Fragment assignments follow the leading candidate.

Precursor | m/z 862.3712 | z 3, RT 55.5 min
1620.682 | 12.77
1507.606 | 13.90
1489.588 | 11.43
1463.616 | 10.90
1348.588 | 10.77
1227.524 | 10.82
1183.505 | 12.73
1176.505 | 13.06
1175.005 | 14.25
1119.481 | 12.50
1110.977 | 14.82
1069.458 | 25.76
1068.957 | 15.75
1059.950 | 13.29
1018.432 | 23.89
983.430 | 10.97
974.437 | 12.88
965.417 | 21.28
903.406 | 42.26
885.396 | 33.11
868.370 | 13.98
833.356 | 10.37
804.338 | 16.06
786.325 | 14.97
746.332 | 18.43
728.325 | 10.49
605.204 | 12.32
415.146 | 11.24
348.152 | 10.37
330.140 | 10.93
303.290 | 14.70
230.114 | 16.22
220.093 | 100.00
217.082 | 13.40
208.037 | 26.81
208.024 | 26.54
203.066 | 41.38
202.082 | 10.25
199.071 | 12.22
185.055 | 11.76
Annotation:
220.093 → y2 +SN
348.152 → y3 +Q
965.417 → y9
217.082 → b2 +ES
804.338 → b7
903.406 → b8 +V
1018.432 → b9 +N[Deamidated]
1176.505 → b11 +GT
1507.606 → b14 +SED
1620.682 → b15 +I
1068.957 → b20++
1119.481 → b21++ +T
1183.505 → b22++ +Q
202.082 → y2-H2O
203.066 → y2-NH3
330.140 → y3-H2O
199.071 → b2-H2O
415.146 → b4-H2O
786.325 → b7-H2O
885.396 → b8-H2O
1489.588 → b14-H2O
1059.950 → b20-H2O++
1110.977 → b21-NH3++
1175.005 → b22-NH3++
230.114 → int(TQ)
1069.458 → b20++ iso1
Candidate: ESDTKNEVN[Deamidated]GTSEDIKSEGDTQSN (confidence 0.90)
Share of listed intensity explained: 73%; Precursor neutral mass: 2584.092 Da

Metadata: The sample originates from Mus musculus. Conditions of this sample: strain: TSGFP trophoblast stem cell line; material: trophoblast stem cells; genotype: Tbl1x-3xFlag overexpression; treatment: PD0325901; dose: 3 µM; extract: anti-FLAG co-immunoprecipitation of nuclear extract, on-bead digest; method: Q Exactive HF. Protease used: trypsin. The data were collected using HCD fragmentation.